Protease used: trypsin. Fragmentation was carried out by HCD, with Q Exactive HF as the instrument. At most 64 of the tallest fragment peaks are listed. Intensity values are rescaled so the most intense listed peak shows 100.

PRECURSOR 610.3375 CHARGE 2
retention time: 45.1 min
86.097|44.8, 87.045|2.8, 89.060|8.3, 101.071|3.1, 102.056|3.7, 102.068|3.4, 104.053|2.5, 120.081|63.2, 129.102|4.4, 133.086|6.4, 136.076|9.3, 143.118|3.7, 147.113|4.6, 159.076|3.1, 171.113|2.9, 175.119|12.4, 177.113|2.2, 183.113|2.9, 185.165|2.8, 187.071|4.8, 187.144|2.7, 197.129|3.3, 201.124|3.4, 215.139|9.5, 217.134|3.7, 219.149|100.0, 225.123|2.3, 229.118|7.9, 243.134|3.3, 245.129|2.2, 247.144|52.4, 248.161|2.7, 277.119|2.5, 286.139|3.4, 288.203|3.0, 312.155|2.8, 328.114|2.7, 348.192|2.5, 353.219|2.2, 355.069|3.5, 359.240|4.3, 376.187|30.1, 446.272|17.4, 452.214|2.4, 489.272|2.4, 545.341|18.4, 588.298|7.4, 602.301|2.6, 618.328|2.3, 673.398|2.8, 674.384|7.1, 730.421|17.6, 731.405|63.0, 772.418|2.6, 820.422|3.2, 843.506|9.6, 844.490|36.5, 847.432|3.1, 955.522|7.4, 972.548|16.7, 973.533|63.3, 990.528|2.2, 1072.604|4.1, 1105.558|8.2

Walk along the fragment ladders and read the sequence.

For precursor m/z 610.3375 and charge 2+: neutral mass 1218.660 Da.

Series: y; read from: C-terminus; start: water plus a proton (19.018):
y1 175.119: +156.101 = R
y2 288.203: +113.084 = L/I
y3 359.240: +71.037 = A
y4 446.272: +87.032 = S
y5 545.341: +99.069 = V
y6 674.384: +129.043 = tentatively E
y7 731.405: +57.021 = G
y8 844.490: +113.085 = L/I
y9 973.533: +129.043 = E
y10 1072.604: +99.071 = V
Mass difference, last y ion to MH+: 147.06 = F

b series, N-terminal end first, starting from the mass of a proton (1.007):
b2 247.144: +246.137 = maybe F + V; order not shown
b3 376.187: +129.043 = E
b4 489.272: +113.085 = L/I

What the steps support is FVELG[gap 129.043]VSALR; they leave the rest open. I and L are not distinguished.

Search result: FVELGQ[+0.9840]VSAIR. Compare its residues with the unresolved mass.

The gap of 129.043 is Q[+0.9840], calculated 129.043.
The whole peptide comes to 1218.661 Da, against 1218.660 measured.

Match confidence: 0.99
Peak labels: 175.119 y1 | 288.203 y2 | 359.240 y3 | 446.272 y4 | 545.341 y5 | 674.384 y6 | 731.405 y7 | 844.490 y8 | 973.533 y9 | 1072.604 y10 | 247.144 b2 | 376.187 b3 | 489.272 b4 | 955.522 y9-H2O | 219.149 a2 | 348.192 a3 | 143.118 LG-CO internal | 159.076 SA internal | 171.113 LG internal | 187.071 GQ[+0.9840] internal | 201.124 VE-CO internal | 215.139 EL-CO internal | 225.123 EL-H2O internal | 229.118 VE internal | 243.134 EL internal | 286.139 GQ[+0.9840]V internal | 86.097 immonium L/I | 102.056 immonium E | 120.081 immonium F